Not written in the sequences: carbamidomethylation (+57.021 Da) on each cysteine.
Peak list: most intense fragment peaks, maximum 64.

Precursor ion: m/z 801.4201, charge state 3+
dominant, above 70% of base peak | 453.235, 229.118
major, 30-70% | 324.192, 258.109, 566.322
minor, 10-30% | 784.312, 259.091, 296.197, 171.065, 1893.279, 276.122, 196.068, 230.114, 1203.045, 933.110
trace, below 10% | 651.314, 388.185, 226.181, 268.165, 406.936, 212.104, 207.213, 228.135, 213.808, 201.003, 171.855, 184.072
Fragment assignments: {"y2": 276.122, "b3": 324.192, "b4": 453.235, "b5": 566.322, "y2-H2O": 258.109, "y2-NH3": 259.091, "a3": 296.197, "internal TQ-H2O": 212.104, "internal QV": 228.135, "internal VE": 229.118, "internal TQ": 230.114, "internal GTTQ": 388.185}
Sequence: [Gln->pyro-Glu]-QIVEILTAYASAVGIGTTQVQQE [60%]
Measured neutral mass: 2401.238 Da

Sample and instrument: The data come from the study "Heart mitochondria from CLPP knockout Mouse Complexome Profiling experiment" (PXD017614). The sample material stems from Mus musculus. Experimental condition: material: heart mitochondria; extract: digitonin, BN-PAGE gel slices. Proteins were subjected to digestion with trypsin. The experiment used Q Exactive as its mass spectrometer. Where isotope peaks gave a fragment's charge, it was converted to its singly charged m/z.